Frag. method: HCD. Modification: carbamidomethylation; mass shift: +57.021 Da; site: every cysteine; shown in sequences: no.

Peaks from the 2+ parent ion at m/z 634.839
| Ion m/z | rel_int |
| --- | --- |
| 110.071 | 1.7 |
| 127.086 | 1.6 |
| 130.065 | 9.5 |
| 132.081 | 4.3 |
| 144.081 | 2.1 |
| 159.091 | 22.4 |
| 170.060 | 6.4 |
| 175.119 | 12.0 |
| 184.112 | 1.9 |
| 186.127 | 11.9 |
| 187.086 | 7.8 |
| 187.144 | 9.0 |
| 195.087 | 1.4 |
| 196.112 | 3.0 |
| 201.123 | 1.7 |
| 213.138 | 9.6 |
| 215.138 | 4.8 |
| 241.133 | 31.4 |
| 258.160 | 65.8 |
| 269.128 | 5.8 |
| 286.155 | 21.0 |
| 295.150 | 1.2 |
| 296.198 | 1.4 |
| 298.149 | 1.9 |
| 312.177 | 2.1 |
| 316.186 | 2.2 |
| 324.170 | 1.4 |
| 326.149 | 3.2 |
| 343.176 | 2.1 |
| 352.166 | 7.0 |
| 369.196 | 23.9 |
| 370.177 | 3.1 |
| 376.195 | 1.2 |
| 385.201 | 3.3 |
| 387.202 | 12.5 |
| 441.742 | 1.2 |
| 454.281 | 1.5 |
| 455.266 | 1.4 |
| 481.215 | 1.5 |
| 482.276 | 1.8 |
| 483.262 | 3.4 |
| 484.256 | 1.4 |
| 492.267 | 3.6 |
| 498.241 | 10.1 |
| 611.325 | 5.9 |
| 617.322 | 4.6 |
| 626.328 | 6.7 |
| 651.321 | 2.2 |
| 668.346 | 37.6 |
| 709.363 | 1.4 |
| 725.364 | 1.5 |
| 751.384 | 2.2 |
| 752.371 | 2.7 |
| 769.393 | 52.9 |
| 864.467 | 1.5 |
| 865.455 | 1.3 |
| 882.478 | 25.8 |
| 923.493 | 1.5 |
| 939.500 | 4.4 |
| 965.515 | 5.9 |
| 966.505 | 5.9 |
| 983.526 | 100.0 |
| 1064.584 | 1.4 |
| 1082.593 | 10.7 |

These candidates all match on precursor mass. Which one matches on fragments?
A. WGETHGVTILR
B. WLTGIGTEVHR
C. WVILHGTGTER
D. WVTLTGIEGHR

D, i.e. WVTLTGIEGHR. The b and y ions that match come to 2 for A, 3 for B, 8 for C and 15 for D.

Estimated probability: 0.99
Interpreted peaks:
110.07  immonium H
159.09  immonium W
175.12  y1
187.14  int TL-CO
195.09  int GH
201.12  int VT
215.14  int TL
258.16  a2
286.16  b2
295.15  y2-NH3
312.18  y2
316.19  int TLT
369.20  y3
376.20  y7-H2O^2
385.20  y7^2
387.20  b3
441.74  y8^2
481.22  y4-NH3
482.28  b4-H2O
483.26  y9-H2O^2
492.27  y9^2
498.24  y4
611.33  y5
626.33  precursor-NH3^2
651.32  y6-NH3
668.35  y6
751.38  y7-H2O
752.37  y7-NH3
769.39  y7
864.47  y8-H2O
865.46  y8-NH3
882.48  y8
939.50  b9-H2O
965.52  y9-H2O
966.51  y9-NH3
983.53  y9
1064.58  y10-H2O
1082.59  y10